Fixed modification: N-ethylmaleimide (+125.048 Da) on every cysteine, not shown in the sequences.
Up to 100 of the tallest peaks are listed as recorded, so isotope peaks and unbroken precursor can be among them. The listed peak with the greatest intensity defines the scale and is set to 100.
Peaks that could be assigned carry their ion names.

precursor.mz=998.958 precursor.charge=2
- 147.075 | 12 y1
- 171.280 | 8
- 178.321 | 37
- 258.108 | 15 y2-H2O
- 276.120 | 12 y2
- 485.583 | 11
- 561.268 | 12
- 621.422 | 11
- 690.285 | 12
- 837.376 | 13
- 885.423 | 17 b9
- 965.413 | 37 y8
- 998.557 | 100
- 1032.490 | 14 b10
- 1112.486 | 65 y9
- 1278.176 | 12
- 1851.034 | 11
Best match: NVETGEVGVFPSNYVEEQ
ID confidence: about even, 60%
Measured neutral mass: 1995.901 Da

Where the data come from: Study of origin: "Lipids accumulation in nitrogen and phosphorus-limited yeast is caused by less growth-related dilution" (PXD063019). The study covers Yarrowia lipolytica and Rhodotorula toruloides. Sample details: strain: IFO0880; material: cells; method: label-free data-dependent acquisition, Orbitrap Fusion Lumos. Protein digestion was performed with trypsin. Spectra were acquired by HCD fragmentation.